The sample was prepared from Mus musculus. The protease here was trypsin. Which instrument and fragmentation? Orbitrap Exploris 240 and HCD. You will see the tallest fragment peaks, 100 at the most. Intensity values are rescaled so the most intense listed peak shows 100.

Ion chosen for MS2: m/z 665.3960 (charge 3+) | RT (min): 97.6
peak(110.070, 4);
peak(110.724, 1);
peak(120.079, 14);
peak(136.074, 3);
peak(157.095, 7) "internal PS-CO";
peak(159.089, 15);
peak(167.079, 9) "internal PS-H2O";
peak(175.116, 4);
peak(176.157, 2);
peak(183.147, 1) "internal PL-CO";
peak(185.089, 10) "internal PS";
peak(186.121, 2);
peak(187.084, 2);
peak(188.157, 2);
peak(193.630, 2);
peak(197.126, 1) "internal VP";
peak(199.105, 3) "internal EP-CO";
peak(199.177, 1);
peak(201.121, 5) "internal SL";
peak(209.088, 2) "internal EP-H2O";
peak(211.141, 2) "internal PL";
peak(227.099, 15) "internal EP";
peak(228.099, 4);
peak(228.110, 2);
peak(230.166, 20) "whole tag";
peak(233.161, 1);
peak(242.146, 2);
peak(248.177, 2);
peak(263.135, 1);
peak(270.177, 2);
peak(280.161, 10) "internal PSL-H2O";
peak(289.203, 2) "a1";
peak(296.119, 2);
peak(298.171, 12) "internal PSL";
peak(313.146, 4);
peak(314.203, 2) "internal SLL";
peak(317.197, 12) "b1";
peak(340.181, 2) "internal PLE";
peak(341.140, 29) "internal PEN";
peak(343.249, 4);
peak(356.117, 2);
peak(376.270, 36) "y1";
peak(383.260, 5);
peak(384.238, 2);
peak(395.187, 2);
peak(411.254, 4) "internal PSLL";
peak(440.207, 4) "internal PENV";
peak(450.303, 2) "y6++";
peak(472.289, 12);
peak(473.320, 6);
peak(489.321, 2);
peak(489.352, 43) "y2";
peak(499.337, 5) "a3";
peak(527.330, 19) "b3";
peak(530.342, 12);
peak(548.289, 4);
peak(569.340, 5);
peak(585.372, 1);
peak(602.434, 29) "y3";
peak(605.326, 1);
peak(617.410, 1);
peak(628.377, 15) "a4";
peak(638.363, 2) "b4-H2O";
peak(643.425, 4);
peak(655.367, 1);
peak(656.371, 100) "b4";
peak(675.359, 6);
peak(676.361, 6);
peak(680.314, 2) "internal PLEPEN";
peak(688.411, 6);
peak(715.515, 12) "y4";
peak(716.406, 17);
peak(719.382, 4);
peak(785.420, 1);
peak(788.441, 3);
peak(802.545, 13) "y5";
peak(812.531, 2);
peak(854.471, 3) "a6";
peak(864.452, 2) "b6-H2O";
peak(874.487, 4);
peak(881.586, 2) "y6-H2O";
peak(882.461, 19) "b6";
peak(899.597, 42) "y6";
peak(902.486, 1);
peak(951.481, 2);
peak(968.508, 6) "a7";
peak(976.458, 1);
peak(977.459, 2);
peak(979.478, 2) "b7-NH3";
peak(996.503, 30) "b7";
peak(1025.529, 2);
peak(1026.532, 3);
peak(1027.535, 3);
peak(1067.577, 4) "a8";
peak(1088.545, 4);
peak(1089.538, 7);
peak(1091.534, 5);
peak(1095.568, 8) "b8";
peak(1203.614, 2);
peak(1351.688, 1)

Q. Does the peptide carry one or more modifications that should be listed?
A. Yes, the peptide has a TMT 6/10/11-plex tag on the N-terminus and a TMT 6/10/11-plex tag on K14.

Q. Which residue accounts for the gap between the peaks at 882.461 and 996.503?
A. The step is 114.042; asparagine (N) has residue mass 114.043 and matches it.

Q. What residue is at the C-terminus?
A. The residue is lysine (K).

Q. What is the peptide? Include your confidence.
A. [+229.1629]-SPLEPENVPSLLLK[+229.1629] (prob. 0.99)